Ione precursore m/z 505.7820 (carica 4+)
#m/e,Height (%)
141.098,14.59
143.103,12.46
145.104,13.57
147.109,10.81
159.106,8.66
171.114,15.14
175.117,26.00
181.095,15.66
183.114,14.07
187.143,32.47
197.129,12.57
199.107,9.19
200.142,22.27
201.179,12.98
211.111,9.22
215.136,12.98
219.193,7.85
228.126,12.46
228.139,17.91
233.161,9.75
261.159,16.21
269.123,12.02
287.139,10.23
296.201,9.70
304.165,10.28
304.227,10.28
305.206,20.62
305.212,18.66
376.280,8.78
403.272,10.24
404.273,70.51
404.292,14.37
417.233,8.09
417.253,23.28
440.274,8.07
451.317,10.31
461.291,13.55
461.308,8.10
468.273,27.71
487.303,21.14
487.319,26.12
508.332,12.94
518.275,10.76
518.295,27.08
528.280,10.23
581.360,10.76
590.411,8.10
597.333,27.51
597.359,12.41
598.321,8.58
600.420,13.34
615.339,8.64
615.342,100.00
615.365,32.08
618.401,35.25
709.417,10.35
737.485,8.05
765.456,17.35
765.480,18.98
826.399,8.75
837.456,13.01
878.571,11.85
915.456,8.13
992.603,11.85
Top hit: [iTRAQ8plex]-VTLFLNLANDPTIER (99%)
Modifications: an iTRAQ 8-plex tag on the N-terminus | Formula: C84[13C]7H150N23[15N]O27 | Calculated monoisotopic mass: 2019.1307 Da | Error: -15.7 ppm | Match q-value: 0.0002 | Observed mass: 2019.099 Da
Labelled peaks:
m/z 175.117: y1
m/z 287.139: y2-NH3
m/z 304.165: y2
m/z 305.212: tag ion
m/z 376.280: a1
m/z 417.253: y3
m/z 487.319: b2-H2O
m/z 518.295: y4
m/z 590.411: a3
m/z 597.333: y5-H2O
m/z 598.321: y5-NH3
m/z 615.342: y5
m/z 618.401: b3
m/z 737.485: a4
m/z 765.480: b4
m/z 826.399: y7-H2O
m/z 878.571: b5
m/z 915.456: y8
m/z 992.603: b6

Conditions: The sample derives from Arachis hypogaea. Recorded for this sample: run type: fraction series; material: shell; extract: high-pH reversed-phase peptide fraction; itraq channels: mixed treatment conditions. Proteolysis was carried out with trypsin. Acquisition was done on TripleTOF 5600.